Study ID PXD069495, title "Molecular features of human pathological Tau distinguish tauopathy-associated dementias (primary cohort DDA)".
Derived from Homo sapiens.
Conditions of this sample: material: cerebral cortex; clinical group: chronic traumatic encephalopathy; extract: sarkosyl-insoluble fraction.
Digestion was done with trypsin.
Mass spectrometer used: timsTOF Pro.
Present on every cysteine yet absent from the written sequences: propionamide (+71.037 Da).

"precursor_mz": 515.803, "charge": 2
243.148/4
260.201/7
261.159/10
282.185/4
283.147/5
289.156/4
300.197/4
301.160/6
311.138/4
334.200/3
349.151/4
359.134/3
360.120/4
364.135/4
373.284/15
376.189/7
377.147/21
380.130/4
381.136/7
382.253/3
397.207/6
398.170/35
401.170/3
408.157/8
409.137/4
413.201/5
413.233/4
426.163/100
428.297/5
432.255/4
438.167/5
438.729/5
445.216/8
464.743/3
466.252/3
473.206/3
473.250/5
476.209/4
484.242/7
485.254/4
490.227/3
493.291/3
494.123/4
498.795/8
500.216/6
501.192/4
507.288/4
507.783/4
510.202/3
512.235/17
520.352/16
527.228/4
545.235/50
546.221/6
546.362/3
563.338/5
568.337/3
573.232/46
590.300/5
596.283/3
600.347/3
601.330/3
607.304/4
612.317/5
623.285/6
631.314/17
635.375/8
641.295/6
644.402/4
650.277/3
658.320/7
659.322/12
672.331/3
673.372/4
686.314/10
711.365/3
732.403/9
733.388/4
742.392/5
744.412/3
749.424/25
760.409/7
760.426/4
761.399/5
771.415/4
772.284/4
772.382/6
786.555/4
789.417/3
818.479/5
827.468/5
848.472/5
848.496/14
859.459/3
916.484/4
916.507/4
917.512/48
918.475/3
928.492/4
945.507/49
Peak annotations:
260.201: y2 +IK
373.284: y3 +I
520.352: y4 +F
635.375: y5 +D
749.424: y6 +N
848.496: y7 +V
917.512: y8 +S[-18.0106]
282.185: b3 +IS[-18.0106]V
658.320: b6 +NDF
771.415: b7 +I
732.403: y6-NH3
641.295: b6-NH3
507.288: precursor-NH3(2+)
Best candidate: IS[-18.0106]VNDFIIK 90%
PTMs: dehydration on S2
Chemical formula: C49H79N11O13
Theoretical neutral mass: 1029.5859 Da
Source protein: Dihydrolipoyllysine-residue acetyltransferase component of pyruvate dehydrogenase complex, mitochondrial (DLAT, P10515)
Location: 474-482
Neutral mass: 1029.591 Da
Residues whose order the peaks leave open: I8-K9